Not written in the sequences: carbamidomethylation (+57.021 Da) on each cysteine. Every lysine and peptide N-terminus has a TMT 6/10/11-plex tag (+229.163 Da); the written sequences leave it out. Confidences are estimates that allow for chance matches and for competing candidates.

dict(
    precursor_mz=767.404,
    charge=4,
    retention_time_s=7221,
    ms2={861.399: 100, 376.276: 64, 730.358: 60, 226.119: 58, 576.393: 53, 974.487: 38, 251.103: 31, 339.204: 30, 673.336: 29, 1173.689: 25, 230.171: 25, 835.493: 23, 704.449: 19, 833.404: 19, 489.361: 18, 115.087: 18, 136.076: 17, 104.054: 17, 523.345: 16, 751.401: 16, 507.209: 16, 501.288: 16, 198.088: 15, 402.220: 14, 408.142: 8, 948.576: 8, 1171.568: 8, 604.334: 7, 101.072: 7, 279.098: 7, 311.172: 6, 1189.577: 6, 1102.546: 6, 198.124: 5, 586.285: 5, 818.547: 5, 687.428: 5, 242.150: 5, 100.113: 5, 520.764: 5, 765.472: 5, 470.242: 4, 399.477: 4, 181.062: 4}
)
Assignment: DGVGDGMLQSVVDYEVPQIMQSIK - 90%
Modified residues: only the fixed ones
Elemental formula: C128[13C]8H222N30[15N]2O43S2
Monoisotopic mass: 3065.5819 Da
Intensity explained: 87%
Bond coverage: 15 of 23
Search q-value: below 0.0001
Species: Danio rerio
Residues the ladder does not order: D1-G2, G4-D5, V11-V16, P17-Q18
Peak labels:
y1+: 376.28
y2+: 489.36
y3+: 576.39
y4+: 704.45
y5+: 835.49
y6+: 948.58
y8+: 1173.69
b2+: 402.22
b3+: 501.29
b5+: 673.34
b6+: 730.36
b7+: 861.40
b8+: 974.49
b9+: 1102.55
b10+: 1189.58
y4-NH3+: 687.43
b10-H2O+: 1171.57
a7+: 833.40
internal-PQ-CO: 198.12
internal-PQ: 226.12
internal-LQ: 242.15
internal-DY-CO: 251.10
internal-DY: 279.10
internal-PQI: 339.20
internal-DYE: 408.14
internal-PQIM: 470.24
internal-VDYE: 507.21
immonium Q: 101.07
immonium M: 104.05
immonium Y: 136.08
whole tag: 230.17

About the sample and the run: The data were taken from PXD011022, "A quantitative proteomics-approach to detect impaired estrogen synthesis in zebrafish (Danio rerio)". The origin of the sample is Danio rerio. The sample: material: testis; time: 21 days exposure. Proteins were proteolysed with trypsin. Spectra were acquired on Q Exactive.